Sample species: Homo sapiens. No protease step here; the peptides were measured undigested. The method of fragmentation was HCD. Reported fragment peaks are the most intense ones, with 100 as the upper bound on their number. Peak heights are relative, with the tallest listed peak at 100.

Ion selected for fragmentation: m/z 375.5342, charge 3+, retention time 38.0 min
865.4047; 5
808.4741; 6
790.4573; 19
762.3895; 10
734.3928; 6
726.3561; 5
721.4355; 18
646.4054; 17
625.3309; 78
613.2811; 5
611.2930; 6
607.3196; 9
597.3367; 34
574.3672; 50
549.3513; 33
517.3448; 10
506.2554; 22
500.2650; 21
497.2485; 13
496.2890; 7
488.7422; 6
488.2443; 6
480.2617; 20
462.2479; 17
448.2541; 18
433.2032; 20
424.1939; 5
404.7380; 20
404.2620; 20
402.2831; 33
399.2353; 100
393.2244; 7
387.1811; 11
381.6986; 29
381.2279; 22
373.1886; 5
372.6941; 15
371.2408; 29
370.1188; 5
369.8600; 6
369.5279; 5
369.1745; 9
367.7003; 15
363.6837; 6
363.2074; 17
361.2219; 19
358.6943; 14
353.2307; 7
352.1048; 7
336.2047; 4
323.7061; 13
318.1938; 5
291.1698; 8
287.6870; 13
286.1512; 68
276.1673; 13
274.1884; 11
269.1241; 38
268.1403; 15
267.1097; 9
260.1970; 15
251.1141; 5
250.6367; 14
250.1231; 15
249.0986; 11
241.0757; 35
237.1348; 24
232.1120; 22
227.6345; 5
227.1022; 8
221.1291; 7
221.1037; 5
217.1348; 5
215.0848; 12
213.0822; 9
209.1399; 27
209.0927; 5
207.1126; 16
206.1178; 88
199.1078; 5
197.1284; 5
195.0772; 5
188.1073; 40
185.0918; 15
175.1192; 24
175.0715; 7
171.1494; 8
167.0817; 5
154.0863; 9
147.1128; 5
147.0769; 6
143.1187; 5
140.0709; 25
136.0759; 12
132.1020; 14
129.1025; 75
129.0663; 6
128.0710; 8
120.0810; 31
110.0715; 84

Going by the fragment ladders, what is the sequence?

Precursor (3+) at m/z 375.5342: neutral mass 1123.581 Da.

Starting from water plus a proton (19.018), the y series reads from the C-terminus:
y1 132.1020: +113.0842 = L/I
y2 260.1970: +128.0950 = K
y3 363.2074: +103.0104 = C
y4 500.2650: +137.0576 = H
y6 726.3561: +226.0911 = a gap, perhaps E + P
Between the last y ion and the whole peptide (MH+): 398.23 = a gap of unknown composition

b-ion ladder, read starting at the N-terminus, from a single proton (1.007):
b2 286.1512: +285.1439 = a gap, perhaps E + R, or V + W
b3 399.2353: +113.0841 = L/I
b4 496.2890: +97.0537 = P
b5 625.3309: +129.0419 = E
b6 762.3895: +137.0586 = H
b7 865.4047: +103.0152 = C
Subtracting water and the last b ion from MH+: 241.17 = a gap, perhaps K + L/I

These steps get as far as <gap 285.1439>LPEHCKL, leaving the gaps open. I and L are not distinguished.

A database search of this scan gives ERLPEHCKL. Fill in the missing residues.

ER accounts for the 285.1439 gap (calc. 285.144).
Its calculated mass is 1123.581 Da, and the precursor gives 1123.581.

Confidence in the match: secure, 99%
Ion assignments: 110.07 is immonium H | 132.10 is y1 | 250.64 is y4(2+) | 260.20 is y2 | 268.14 is b2-H2O | 269.12 is b2-NH3 | 286.15 is b2 | 352.10 is EHC-H2O internal | 363.21 is y3 | 363.68 is y6(2+) | 369.53 is precursor-H2O(3+) | 369.86 is precursor-NH3(3+) | 370.12 is EHC internal | 371.24 is a3 | 372.69 is b6-H2O(2+) | 373.19 is b6-NH3(2+) | 381.23 is b3-H2O | 381.70 is b6(2+) | 399.24 is b3 | 424.19 is b7-H2O(2+) | 433.20 is b7(2+) | 488.24 is b8-H2O(2+) | 488.74 is b8-NH3(2+) | 496.29 is b4 | 497.25 is b8(2+) | 500.27 is y4 | 597.34 is a5 | 607.32 is b5-H2O | 611.29 is y5-H2O | 625.33 is b5 | 726.36 is y6 | 734.39 is a6 | 762.39 is b6 | 865.40 is b7